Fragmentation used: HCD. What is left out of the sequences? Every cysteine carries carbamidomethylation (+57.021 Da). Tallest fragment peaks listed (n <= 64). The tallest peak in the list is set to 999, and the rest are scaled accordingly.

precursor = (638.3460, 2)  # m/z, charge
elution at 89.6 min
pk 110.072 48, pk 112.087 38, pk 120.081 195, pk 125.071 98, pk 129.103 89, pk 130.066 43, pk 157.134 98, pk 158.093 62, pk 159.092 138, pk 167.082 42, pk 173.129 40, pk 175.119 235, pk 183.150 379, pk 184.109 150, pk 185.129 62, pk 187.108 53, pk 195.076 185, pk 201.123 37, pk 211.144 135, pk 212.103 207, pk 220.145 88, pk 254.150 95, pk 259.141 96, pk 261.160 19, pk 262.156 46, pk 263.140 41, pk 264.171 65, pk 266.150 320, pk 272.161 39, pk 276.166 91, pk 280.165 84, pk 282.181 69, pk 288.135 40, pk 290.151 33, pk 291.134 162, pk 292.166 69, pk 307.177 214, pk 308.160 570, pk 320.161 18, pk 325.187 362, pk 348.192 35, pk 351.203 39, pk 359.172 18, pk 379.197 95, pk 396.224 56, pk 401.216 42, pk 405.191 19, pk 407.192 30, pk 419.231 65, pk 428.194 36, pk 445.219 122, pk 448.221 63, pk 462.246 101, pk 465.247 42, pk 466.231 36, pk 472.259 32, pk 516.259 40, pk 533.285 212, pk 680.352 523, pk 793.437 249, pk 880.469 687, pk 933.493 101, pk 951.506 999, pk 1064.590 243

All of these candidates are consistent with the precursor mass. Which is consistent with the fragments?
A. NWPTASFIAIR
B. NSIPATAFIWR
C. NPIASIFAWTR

NPIASIFAWTR, option C. In terms of matched b and y ions, the counts are 1 for A, 2 for B and 12 for C.

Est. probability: 0.99
Fragment annotation: y1 175.119 | y2 276.166 | y3 462.246 | y4 533.285 | y5 680.352 | y6 793.437 | y7 880.469 | y8 951.506 | y9 1064.590 | b2 212.103 | b3 325.187 | b4 396.224 | y1-NH3 158.093 | y2-NH3 259.141 | y3-NH3 445.219 | y4-NH3 516.259 | y8-H2O 933.493 | b2-NH3 195.076 | b3-H2O 307.177 | b3-NH3 308.160 | b4-NH3 379.197 | b5-H2O 465.247 | b5-NH3 466.231 | a2 184.109 | IA-CO internal 157.134 | SI-CO internal 173.129 | PI-CO internal 183.150 | IA internal 185.129 | SI internal 201.123 | PI internal 211.144 | IAS-H2O internal 254.150 | IF internal 261.160 | IAS internal 272.161 | PIA internal 282.181 | WT internal 288.135 | SIF internal 348.192 | AWT internal 359.172 | FAW internal 405.191 | ASIF internal 419.231 | imm. R-NH3 112.087 | imm. F 120.081 | imm. W 159.092